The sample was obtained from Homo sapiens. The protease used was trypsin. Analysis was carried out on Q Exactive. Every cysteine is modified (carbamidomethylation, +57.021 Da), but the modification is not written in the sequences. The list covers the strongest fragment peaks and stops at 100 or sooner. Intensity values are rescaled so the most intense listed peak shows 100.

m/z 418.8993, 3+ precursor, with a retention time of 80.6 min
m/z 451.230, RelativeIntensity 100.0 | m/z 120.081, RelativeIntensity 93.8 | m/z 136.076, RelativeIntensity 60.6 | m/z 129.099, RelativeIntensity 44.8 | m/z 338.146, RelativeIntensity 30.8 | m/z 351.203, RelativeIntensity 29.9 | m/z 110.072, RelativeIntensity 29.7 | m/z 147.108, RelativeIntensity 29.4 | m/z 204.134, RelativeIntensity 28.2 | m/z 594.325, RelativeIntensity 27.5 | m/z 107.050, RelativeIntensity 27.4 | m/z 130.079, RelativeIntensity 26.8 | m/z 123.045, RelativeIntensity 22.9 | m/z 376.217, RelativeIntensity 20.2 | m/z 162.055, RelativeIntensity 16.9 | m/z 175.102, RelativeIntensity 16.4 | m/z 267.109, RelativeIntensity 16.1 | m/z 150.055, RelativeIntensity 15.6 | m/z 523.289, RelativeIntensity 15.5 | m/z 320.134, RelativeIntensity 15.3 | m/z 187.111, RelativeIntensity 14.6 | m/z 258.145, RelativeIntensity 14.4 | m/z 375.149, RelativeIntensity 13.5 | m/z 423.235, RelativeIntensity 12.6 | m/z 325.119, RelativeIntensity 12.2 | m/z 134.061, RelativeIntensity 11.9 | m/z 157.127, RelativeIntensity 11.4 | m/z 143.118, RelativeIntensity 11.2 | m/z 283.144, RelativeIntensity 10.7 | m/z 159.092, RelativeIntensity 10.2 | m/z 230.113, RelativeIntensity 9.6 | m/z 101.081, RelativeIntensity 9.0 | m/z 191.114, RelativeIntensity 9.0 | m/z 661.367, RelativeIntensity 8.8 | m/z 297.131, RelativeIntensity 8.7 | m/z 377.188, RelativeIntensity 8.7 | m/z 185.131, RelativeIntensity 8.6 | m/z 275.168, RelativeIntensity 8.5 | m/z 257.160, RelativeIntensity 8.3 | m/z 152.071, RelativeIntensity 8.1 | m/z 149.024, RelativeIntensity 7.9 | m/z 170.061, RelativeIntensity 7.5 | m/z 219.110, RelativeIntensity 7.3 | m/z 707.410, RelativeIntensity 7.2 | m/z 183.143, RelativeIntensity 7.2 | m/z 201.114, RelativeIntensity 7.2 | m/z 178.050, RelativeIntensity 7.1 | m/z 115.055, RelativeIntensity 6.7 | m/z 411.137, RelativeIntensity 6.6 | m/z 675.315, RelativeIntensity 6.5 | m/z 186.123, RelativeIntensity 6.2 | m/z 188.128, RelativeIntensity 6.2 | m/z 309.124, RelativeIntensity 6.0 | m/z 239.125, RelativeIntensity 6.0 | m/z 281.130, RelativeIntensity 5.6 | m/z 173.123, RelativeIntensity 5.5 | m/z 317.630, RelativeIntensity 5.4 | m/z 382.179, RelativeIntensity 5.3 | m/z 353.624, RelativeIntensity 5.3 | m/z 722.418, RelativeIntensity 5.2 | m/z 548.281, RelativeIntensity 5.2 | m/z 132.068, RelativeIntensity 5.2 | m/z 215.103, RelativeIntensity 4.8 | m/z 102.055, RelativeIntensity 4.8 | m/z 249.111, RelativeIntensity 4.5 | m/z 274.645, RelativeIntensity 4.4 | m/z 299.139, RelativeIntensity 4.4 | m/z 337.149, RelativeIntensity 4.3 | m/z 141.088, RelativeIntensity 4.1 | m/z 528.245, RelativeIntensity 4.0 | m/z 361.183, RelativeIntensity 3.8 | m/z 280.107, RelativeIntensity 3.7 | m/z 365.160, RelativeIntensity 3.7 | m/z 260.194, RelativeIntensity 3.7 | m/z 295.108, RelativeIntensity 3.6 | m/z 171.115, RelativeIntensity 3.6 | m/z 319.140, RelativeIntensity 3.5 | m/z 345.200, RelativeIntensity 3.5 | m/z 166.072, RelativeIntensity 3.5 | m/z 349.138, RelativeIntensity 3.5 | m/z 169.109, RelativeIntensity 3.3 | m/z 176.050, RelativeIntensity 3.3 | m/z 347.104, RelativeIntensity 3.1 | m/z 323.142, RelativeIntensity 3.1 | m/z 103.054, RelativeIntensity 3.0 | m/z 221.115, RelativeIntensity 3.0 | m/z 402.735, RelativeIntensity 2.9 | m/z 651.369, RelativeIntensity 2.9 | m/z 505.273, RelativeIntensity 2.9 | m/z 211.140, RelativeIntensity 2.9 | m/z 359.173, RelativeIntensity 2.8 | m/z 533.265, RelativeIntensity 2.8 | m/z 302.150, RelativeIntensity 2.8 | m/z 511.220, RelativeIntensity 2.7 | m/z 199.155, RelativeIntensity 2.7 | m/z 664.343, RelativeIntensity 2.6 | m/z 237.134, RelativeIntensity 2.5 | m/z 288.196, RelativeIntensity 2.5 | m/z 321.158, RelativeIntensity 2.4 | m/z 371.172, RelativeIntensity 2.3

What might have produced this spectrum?
HEALPLAFTQK
How sure: 99%
Runners-up: none close

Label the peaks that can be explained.
* 275.168 = y2
* 376.217 = y3
* 523.289 = y4
* 594.325 = y5
* 707.410 = y6
* 402.735 = y7 2+
* 267.109 = b2
* 134.061 = b2 2+
* 338.146 = b3
* 451.230 = b4
* 548.281 = b5
* 274.645 = b5 2+
* 661.367 = b6
* 257.160 = y2-H2O
* 258.145 = y2-NH3
* 505.273 = y4-H2O
* 345.200 = y6-H2O 2+
* 320.134 = b3-H2O
* 423.235 = a4
* 102.055 = imm(E)
* 110.072 = imm(H)
* 120.081 = imm(F)

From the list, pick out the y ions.
y2, y3, y4, y5, y6 and y7.

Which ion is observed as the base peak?
m/z 451.230 corresponds to b4, i.e. the first 4 residues (HEAL), charge 1+.

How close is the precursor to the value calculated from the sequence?
Theory gives m/z 418.8996; the error is then -0.6 ppm.

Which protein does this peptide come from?
Immunoglobulin alpha-2 heavy chain (P0DOX2), residues 419 to 429; it is shared, with other genes numbering 2.